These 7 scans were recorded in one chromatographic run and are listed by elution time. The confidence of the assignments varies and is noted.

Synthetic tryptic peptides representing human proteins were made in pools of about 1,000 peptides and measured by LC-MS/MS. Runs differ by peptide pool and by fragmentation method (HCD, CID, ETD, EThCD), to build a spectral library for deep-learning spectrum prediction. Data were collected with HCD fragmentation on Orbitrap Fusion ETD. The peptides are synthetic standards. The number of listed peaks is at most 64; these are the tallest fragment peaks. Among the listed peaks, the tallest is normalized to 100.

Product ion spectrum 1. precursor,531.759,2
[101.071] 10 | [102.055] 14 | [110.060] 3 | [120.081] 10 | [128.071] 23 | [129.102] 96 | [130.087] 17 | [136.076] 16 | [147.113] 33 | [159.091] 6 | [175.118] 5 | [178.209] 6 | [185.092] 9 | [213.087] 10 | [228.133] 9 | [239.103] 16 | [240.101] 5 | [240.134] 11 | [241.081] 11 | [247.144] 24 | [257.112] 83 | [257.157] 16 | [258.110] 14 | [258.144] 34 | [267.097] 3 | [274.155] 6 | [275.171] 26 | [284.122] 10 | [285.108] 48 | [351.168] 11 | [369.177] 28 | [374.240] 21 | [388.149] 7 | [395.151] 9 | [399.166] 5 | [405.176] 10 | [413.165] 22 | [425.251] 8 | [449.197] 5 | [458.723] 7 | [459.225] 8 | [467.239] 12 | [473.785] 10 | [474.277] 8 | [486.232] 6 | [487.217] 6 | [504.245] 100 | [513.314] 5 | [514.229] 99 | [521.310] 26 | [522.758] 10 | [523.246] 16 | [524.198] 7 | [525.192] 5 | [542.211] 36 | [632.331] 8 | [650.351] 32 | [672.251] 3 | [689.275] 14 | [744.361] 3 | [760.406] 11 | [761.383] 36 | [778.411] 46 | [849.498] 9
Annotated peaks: 147.113 = y1, 275.171 = y2, 374.240 = y3, 521.310 = y4, 650.351 = y5, 778.411 = y6, 285.108 = b2, 413.165 = b3, 542.211 = b4, 689.275 = b5, 129.102 = y1-H2O, 130.087 = y1-NH3, 258.144 = y2-NH3, 760.406 = y6-H2O, 761.383 = y6-NH3, 267.097 = b2-H2O, 395.151 = b3-H2O, 524.198 = b4-H2O, 672.251 = b5-NH3, 128.071 = a1, 257.112 = a2, 522.758 = parent-H2O++, 523.246 = parent-NH3++, 228.133 = internal VQ, 247.144 = internal FV, 258.110 = internal EQ, 405.176 = internal QEF, 504.245 = internal QEFV, 101.071 = imm(Q), 102.055 = imm(E), 120.081 = imm(F)
Proposed peptide: (+26.02)-EEQEFVQK (fairly confident, 90%)
Modified residues: an acetaldehyde adduct on the N-terminus | Measured neutral mass: 1061.503 Da

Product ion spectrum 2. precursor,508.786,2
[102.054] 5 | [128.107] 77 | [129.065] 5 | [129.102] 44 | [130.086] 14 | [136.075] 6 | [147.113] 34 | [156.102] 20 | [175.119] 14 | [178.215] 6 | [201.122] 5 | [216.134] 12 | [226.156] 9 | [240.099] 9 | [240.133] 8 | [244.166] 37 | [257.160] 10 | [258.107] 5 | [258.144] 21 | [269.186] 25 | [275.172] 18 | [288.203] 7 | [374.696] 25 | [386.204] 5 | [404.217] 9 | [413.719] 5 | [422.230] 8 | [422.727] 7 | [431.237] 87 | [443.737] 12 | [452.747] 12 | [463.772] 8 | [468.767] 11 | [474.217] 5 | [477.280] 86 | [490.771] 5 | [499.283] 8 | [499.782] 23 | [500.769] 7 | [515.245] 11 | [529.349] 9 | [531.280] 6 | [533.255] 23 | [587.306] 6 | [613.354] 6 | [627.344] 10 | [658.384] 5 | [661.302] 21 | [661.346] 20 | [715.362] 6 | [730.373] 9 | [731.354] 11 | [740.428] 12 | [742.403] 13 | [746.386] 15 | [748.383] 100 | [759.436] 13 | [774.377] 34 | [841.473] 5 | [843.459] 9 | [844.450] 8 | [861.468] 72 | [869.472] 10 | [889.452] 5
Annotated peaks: 147.113 = y1, 275.172 = y2, 404.217 = y3, 533.255 = y4, 661.346 = y5, 748.383 = y6, 374.696 = y6++, 861.468 = y7, 431.237 = y7++, 156.102 = b1, 269.186 = b2, 613.354 = b5, 742.403 = b6, 129.102 = y1-H2O, 130.086 = y1-NH3, 257.160 = y2-H2O, 258.144 = y2-NH3, 386.204 = y3-H2O, 515.245 = y4-H2O, 730.373 = y6-H2O, 731.354 = y6-NH3, 843.459 = y7-H2O, 422.230 = y7-H2O++, 422.727 = y7-NH3++, 128.107 = a1, 499.782 = parent-H2O++, 201.122 = internal LS, 216.134 = internal SK, 240.099 = internal EQ-H2O, 258.107 = internal EQ, 474.217 = internal SKEE, 102.054 = imm(E)
Proposed peptide: (+42.01)-ILSKEEQK (fairly confident, 85%)
Modified residues: acetylation on the N-terminus | Molecular formula: C44H77N11O16 | Measured neutral mass: 1015.557 Da

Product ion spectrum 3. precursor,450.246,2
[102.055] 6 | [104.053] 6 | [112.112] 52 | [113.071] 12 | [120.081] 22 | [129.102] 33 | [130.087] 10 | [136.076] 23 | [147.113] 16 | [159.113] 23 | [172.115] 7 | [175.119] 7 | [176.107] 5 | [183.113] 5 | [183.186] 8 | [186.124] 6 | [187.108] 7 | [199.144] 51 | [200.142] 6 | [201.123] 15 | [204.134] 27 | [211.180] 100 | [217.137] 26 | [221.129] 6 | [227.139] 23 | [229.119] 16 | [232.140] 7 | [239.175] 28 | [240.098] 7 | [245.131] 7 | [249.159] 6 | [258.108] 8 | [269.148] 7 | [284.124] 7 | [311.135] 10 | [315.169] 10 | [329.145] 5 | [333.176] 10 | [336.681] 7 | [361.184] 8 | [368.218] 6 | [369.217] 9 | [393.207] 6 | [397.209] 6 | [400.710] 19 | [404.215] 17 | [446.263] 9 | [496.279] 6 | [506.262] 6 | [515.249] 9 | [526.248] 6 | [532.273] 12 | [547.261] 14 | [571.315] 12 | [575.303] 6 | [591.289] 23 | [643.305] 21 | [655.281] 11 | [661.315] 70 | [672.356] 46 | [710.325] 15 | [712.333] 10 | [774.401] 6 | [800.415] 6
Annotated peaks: 147.113 = y1, 204.134 = y2, 333.176 = y3, 404.215 = y4, 532.273 = y5, 661.315 = y6, 774.401 = y7, 239.175 = b2, 368.218 = b3, 496.279 = b4, 129.102 = y1-H2O, 130.087 = y1-NH3, 186.124 = y2-H2O, 187.108 = y2-NH3, 315.169 = y3-H2O, 515.249 = y5-NH3, 643.305 = y6-H2O, 211.180 = a2, 240.098 = internal AEG-H2O, 258.108 = internal AEG, 311.135 = internal EQA-H2O, 329.145 = internal EQA, 102.055 = imm(E)
Proposed peptide: (+26.02)-VLEQAEGK (leaning, 80%)
Measured neutral mass: 898.477 Da

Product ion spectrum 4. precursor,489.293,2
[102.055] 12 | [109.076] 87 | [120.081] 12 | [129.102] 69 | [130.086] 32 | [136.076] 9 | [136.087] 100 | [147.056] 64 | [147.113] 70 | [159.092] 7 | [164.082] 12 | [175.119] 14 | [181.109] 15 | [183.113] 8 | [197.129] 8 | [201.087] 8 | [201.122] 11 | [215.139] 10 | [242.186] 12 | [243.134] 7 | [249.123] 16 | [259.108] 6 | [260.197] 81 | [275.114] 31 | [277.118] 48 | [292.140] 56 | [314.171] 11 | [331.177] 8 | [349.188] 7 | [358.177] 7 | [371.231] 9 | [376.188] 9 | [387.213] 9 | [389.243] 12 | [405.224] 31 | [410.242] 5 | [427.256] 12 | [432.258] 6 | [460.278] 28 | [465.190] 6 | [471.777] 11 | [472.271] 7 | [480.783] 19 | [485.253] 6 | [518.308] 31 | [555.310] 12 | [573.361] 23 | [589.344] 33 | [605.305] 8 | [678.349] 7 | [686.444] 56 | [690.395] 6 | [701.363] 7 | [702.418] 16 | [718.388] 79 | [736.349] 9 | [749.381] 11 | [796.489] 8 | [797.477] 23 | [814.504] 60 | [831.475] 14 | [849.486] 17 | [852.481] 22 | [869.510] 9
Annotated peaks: 147.113 = y1, 260.197 = y2, 389.243 = y3, 460.278 = y4, 573.361 = y5, 686.444 = y6, 814.504 = y7, 164.082 = b1, 292.140 = b2, 405.224 = b3, 518.308 = b4, 589.344 = b5, 718.388 = b6, 831.475 = b7, 129.102 = y1-H2O, 130.086 = y1-NH3, 242.186 = y2-H2O, 371.231 = y3-H2O, 796.489 = y7-H2O, 797.477 = y7-NH3, 275.114 = b2-NH3, 387.213 = b3-H2O, 701.363 = b6-NH3, 136.087 = a1, 690.395 = a6, 480.783 = parent-NH3++, 201.087 = internal AE, 215.139 = internal EL-CO, 243.134 = internal EL, 314.171 = internal IAE, 427.256 = internal IIAE, 102.055 = imm(E)
Proposed peptide: (+26.02)-HQIIAELK (leaning, 75%)
Measured neutral mass: 976.571 Da

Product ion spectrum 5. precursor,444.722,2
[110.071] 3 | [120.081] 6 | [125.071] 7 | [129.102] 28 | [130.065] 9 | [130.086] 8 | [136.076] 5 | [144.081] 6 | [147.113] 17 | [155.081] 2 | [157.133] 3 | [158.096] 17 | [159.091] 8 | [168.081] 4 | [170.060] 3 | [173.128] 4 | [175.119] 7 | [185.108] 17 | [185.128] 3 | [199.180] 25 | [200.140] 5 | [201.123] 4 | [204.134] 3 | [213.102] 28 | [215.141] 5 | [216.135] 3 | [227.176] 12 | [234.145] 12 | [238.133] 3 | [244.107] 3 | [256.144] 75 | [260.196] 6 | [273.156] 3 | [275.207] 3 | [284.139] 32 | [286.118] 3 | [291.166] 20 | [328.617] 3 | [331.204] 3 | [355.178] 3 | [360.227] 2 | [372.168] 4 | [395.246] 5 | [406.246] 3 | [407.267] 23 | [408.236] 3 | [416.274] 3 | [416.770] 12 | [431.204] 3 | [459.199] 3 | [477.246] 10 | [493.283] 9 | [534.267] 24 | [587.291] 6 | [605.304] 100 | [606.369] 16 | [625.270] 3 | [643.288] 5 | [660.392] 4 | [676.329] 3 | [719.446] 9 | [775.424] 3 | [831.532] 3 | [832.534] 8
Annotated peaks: 147.113 = y1, 234.145 = y2, 291.166 = y3, 477.246 = y4, 534.267 = y5, 605.304 = y6, 284.139 = b2, 355.178 = b3, 129.102 = y1-H2O, 130.086 = y1-NH3, 216.135 = y2-H2O, 273.156 = y3-H2O, 587.291 = y6-H2O, 256.144 = a2, 244.107 = internal GW, 372.168 = internal AGWG, 159.091 = imm(W)
Proposed peptide: (+26.02)-AWAGWGSK (leaning, 80%)
Measured neutral mass: 887.429 Da

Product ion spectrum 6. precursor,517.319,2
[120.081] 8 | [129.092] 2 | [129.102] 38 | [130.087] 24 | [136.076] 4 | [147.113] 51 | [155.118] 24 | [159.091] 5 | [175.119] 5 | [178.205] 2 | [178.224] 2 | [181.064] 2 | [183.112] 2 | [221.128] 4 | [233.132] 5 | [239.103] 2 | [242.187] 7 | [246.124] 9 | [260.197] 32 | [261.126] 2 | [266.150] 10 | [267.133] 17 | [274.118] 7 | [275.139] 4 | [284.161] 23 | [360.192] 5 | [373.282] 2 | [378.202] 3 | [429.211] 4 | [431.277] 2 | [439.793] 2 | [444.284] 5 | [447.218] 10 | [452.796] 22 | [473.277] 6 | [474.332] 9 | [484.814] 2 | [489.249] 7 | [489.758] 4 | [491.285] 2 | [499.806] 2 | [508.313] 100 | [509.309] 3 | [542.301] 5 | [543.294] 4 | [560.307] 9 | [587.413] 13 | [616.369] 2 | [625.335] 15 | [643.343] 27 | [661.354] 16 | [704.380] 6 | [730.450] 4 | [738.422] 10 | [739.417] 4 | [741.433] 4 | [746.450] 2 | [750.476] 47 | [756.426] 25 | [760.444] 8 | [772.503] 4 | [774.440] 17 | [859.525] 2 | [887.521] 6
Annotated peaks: 147.113 = y1, 260.197 = y2, 373.282 = y3, 474.332 = y4, 587.413 = y5, 750.476 = y6, 439.793 = y7++, 284.161 = b2, 447.218 = b3, 560.307 = b4, 661.354 = b5, 774.440 = b6, 887.521 = b7, 129.102 = y1-H2O, 130.087 = y1-NH3, 242.187 = y2-H2O, 431.277 = y7-NH3++, 266.150 = b2-H2O, 267.133 = b2-NH3, 429.211 = b3-H2O, 542.301 = b4-H2O, 643.343 = b5-H2O, 756.426 = b6-H2O, 746.450 = a6, 859.525 = a7, 508.313 = parent-H2O++, 360.192 = internal YLT-H2O, 378.202 = internal YLT, 491.285 = internal YLTI, 136.076 = imm(Y)
Proposed peptide: (+26.02)-EKYLTILK (fairly confident, 90%)
Modified residues: an acetaldehyde adduct on the N-terminus | Measured neutral mass: 1032.623 Da

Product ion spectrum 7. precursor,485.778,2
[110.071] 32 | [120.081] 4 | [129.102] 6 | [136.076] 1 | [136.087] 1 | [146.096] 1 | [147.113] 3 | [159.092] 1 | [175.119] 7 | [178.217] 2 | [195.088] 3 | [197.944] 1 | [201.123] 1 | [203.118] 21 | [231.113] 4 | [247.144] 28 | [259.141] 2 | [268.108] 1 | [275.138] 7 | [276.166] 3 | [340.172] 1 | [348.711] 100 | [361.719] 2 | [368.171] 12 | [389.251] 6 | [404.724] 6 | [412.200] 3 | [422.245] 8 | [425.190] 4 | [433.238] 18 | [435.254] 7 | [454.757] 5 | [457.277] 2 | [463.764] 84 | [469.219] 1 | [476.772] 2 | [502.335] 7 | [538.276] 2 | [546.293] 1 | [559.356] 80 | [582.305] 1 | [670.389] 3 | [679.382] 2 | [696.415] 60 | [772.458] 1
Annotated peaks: 175.119 = y1, 276.166 = y2, 389.251 = y3, 502.335 = y4, 559.356 = y5, 696.415 = y6, 348.711 = y6++, 422.245 = y7++, 275.138 = b2, 412.200 = b3, 469.219 = b4, 582.305 = b5, 259.141 = y2-NH3, 679.382 = y6-NH3, 247.144 = a2, 476.772 = parent-H2O++, 195.088 = internal HG, 110.071 = imm(H), 120.081 = imm(F)
Proposed peptide: (+26.02)-TFHGLLTR (leaning, 80%)
Measured neutral mass: 969.541 Da